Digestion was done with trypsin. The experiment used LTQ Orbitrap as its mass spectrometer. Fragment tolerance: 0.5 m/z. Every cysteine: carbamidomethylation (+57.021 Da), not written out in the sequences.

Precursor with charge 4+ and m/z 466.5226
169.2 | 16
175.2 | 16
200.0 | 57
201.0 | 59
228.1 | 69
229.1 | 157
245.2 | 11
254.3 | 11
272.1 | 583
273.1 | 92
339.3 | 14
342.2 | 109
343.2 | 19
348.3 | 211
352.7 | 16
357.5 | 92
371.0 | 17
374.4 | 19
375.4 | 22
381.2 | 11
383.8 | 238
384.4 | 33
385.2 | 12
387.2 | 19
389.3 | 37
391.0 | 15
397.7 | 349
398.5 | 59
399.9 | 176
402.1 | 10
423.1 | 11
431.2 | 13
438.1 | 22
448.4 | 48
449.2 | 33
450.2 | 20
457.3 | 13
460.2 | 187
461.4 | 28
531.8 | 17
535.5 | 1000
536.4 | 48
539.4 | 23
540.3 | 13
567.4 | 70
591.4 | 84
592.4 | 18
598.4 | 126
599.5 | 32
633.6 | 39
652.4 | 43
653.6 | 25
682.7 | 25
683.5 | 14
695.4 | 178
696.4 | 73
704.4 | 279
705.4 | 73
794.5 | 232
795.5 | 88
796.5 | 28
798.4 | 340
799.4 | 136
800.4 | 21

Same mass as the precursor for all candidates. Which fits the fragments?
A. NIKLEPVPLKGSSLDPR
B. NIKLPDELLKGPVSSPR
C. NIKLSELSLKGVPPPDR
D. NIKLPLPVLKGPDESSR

Select A (NIKLEPVPLKGSSLDPR).

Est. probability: 99%
Fragment annotation: y2 = 272.1, y10^2 = 535.5, y10^3 = 357.5, y12^2 = 633.6, b2 = 228.1, b5 = 598.4, b6 = 695.4, b6^2 = 348.3, b7 = 794.5, b7^2 = 397.7, b5 iso1 = 599.5, b6 iso1 = 696.4, b7 iso1 = 795.5